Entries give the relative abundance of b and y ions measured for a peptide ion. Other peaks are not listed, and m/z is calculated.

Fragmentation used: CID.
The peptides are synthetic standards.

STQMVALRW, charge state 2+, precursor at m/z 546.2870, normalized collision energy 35
189.09 4 b2
205.10 28 y1
273.16 1 y4(2+)
317.15 5 b3
322.70 1 y5(2+)
361.20 25 y2
388.22 2 y6(2+)
444.24 34 b8(2+)
448.19 14 b4
452.25 27 y7(2+)
474.28 17 y3
618.29 11 b6
644.39 18 y5
731.38 13 b7
775.43 17 y6
887.48 100 b8
903.49 7 y7

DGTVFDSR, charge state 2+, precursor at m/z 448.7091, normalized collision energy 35
173.06 4 b2
175.12 1 y1
262.15 12 y2
274.10 24 b3
312.16 1 y5(2+)
362.68 8 y6(2+)
373.17 32 b4
377.18 15 y3
391.20 2 y7(2+)
520.24 7 b5
524.25 100 y4
623.31 43 y5
635.27 6 b6
722.30 1 b7
724.36 4 y6
781.38 1 y7

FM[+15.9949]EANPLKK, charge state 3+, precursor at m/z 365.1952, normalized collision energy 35
138.11 1 y2(2+)
147.11 12 y1
243.18 100 y4(2+)
275.21 24 y2
295.11 51 b2
300.20 7 y5(2+)
335.72 25 y6(2+)
388.29 17 y3
400.24 92 y7(2+)
424.15 33 b3
473.75 97 y8(2+)
474.24 90 b8(2+)
485.34 90 y4
495.19 44 b4
599.39 5 y5
609.23 33 b5
670.42 3 y6
706.29 4 b6
799.47 1 y7
819.37 4 b7

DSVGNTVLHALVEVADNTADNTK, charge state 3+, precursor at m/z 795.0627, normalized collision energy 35
239.12 1 y4(2+)
248.16 3 y2
302.13 2 b3
325.16 2 y6(2+)
359.16 1 b4
362.20 5 y3
462.23 1 b9(2+)
473.20 2 b5
475.21 2 y9(2+)
477.23 21 y4
497.75 5 b10(2+)
524.75 5 y10(2+)
548.27 23 y5
554.29 4 b11(2+)
574.25 3 b6
589.27 8 y11(2+)
603.83 22 b12(2+)
638.80 5 y12(2+)
649.32 13 y6
668.35 76 b13(2+)
673.32 8 b7
695.35 7 y13(2+)
717.88 100 b14(2+)
753.40 69 b15(2+)
763.36 35 y7
786.40 19 b8
810.92 4 b16(2+)
855.94 2 y16(2+)
867.94 22 b17(2+)
878.39 63 y8
905.47 2 y17(2+)
918.46 36 b18(2+)
923.46 4 b9
949.42 58 y9
953.98 26 b19(2+)
955.99 4 y18(2+)
994.50 4 b10
1011.49 18 b20(2+)
1013.02 8 y19(2+)
1041.53 7 y20(2+)
1048.49 14 y10
1068.51 48 b21(2+)
1107.58 18 b11
1119.04 33 b22(2+)
1134.58 2 y22(2+)
1177.53 9 y11
1206.65 24 b12
1276.60 4 y12
1335.69 10 b13
1434.76 2 b14
1505.80 1 b15
1620.82 1 b16

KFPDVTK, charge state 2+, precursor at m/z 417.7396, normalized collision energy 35
147.11 4 y1
244.63 1 b4(2+)
248.16 3 y2
276.17 14 b2
280.16 1 y5(2+)
294.16 1 b5(2+)
344.69 1 b6(2+)
347.23 24 y3
353.69 2 y6(2+)
373.22 1 b3
462.26 2 y4
488.25 16 b4
559.31 100 y5
587.32 2 b5
688.37 9 b6
706.38 66 y6

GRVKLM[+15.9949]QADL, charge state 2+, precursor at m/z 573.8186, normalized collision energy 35
214.13 3 b2
247.13 2 y2
277.69 1 b5(2+)
313.20 2 b3
318.17 1 y3
351.21 2 b6(2+)
415.24 2 b7(2+)
417.72 1 y7(2+)
441.29 17 b4
446.22 3 y4
450.76 17 b8(2+)
508.27 100 b9(2+)
545.31 1 y9(2+)
554.38 11 b5
593.26 2 y5
701.41 10 b6
706.34 2 y6
829.47 2 b7
834.44 1 y7
900.51 2 b8
933.51 2 y8
1015.54 1 b9

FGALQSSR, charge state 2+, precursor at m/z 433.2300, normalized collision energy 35
175.12 4 y1
205.10 39 b2
239.12 2 y4(2+)
262.15 9 y2
276.13 50 b3
295.67 3 y5(2+)
331.19 8 y6(2+)
349.18 56 y3
359.70 4 y7(2+)
389.22 24 b4
477.24 100 y4
517.28 15 b5
590.33 57 y5
604.31 3 b6
661.36 42 y6
691.34 1 b7
718.38 28 y7

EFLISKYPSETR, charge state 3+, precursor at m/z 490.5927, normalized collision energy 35
175.12 1 y1
203.11 1 y3(2+)
246.62 1 y4(2+)
276.17 5 y2
277.12 5 b2
295.15 24 y5(2+)
359.71 1 b6(2+)
376.68 4 y6(2+)
390.20 4 b3
405.21 3 y3
440.73 13 y7(2+)
441.24 9 b7(2+)
484.25 100 y8(2+)
489.77 1 b8(2+)
492.24 1 y4
503.29 2 b4
533.28 1 b9(2+)
540.79 52 y9(2+)
589.29 23 y5
590.32 8 b5
597.33 16 y10(2+)
597.81 15 b10(2+)
648.33 1 b11(2+)
670.86 1 y11(2+)
718.41 1 b6
752.36 6 y6
880.45 1 y7
881.48 2 b7

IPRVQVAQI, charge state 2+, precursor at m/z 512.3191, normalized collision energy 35
211.14 1 b2
260.16 23 y2
297.69 1 b5(2+)
331.20 13 y3
347.22 3 b6(2+)
367.25 4 b3
382.74 9 b7(2+)
430.27 8 y4
446.77 100 b8(2+)
455.78 26 y8(2+)
466.31 4 b4
558.32 2 y5
594.37 19 b5
657.39 2 y6
693.44 44 b6
764.48 79 b7
813.49 4 y7
892.54 17 b8
910.55 5 y8

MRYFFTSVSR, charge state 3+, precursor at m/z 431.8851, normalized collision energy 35
175.12 10 y1
181.11 2 y3(2+)
224.63 20 y4(2+)
226.11 1 b3(2+)
262.15 65 y2
275.15 46 y5(2+)
288.15 6 b2
348.69 8 y6(2+)
361.22 78 y3
373.18 71 b5(2+)
422.22 1 y7(2+)
423.70 30 b6(2+)
448.25 100 y4
451.21 7 b3
467.22 22 b7(2+)
516.75 10 b8(2+)
549.30 54 y5
560.27 6 b9(2+)
581.80 3 y9(2+)
598.28 28 b4
696.37 3 y6
745.35 27 b5
843.44 1 y7
846.40 10 b6
933.43 2 b7
1006.50 3 y8
1032.50 1 b8
1119.53 1 b9

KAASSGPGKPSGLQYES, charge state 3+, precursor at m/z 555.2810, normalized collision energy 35
200.14 1 b2
223.12 1 b5(2+)
235.09 3 y2
271.18 1 b3
300.16 1 b7(2+)
358.21 1 b4
392.72 10 b9(2+)
398.16 8 y3
441.25 1 b10(2+)
445.24 1 b5
484.76 3 b11(2+)
502.26 4 b6
504.75 1 y9(2+)
513.27 2 b12(2+)
526.21 3 y4
533.26 1 y10(2+)
569.81 13 b13(2+)
581.79 1 y11(2+)
599.31 1 b7
610.30 1 y12(2+)
633.84 65 b14(2+)
639.30 1 y5
653.82 1 y13(2+)
656.34 5 b8
696.32 1 y6
697.33 1 y14(2+)
715.38 62 b15(2+)
732.85 1 y15(2+)
768.37 2 y16(2+)
779.90 100 b16(2+)
783.35 1 y7
784.43 3 b9
880.40 5 y8
881.48 2 b10
968.52 1 b11
1008.50 1 y9
1025.54 1 b12
1065.52 1 y10
1138.62 1 b13
1162.57 1 y11
1219.60 1 y12
1266.68 1 b14

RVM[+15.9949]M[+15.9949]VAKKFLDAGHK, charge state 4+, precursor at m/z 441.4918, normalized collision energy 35
147.11 2 y1
171.10 1 y3(2+)
202.11 3 b3(2+)
206.62 2 y4(2+)
214.12 1 y6(3+)
256.18 2 b2
263.14 1 y7(3+)
264.13 1 y5(2+)
275.63 11 b4(2+)
283.49 1 b7(3+)
284.17 1 y2
320.67 2 y6(2+)
325.16 2 b5(2+)
326.19 1 b8(3+)
341.19 1 y3
348.54 2 y9(3+)
360.68 3 b6(2+)
372.22 1 y10(3+)
375.21 1 b9(3+)
394.21 17 y7(2+)
405.24 38 y11(3+)
412.23 6 y4
412.90 11 b10(3+)
424.73 1 b7(2+)
451.25 17 b11(3+)
454.25 1 y12(3+)
458.26 1 y8(2+)
474.92 2 b12(3+)
488.78 5 b8(2+)
493.93 1 b13(3+)
503.26 2 y13(3+)
522.30 4 y9(2+)
527.26 5 y5
536.29 1 y14(3+)
539.62 100 b14(3+)
550.25 10 b4
557.82 7 y10(2+)
562.31 4 b9(2+)
607.36 4 y11(2+)
618.85 5 b10(2+)
640.34 1 y6
649.32 4 b5
676.36 5 b11(2+)
680.87 1 y12(2+)
720.35 2 b6
740.39 5 b13(2+)
754.39 1 y13(2+)
787.41 1 y7
848.45 1 b7
915.50 1 y8
976.54 1 b8

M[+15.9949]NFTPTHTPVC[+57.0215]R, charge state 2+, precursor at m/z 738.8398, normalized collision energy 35
262.09 10 b2
335.15 8 y2
385.19 7 y6(2+)
409.15 9 b3
423.18 2 b7(2+)
434.22 9 y3
435.72 14 y7(2+)
484.24 11 y8(2+)
510.20 32 b4
522.23 10 b9(2+)
531.27 58 y4
534.77 14 y9(2+)
607.25 22 b5
608.30 26 y10(2+)
632.32 51 y5
665.32 20 y11(2+)
708.30 54 b6
769.38 14 y6
845.36 12 b7
870.43 11 y7
946.41 20 b8
967.48 100 y8
1068.53 18 y9
1142.53 4 b10
1215.59 12 y10
1302.56 8 b11
1329.64 1 y11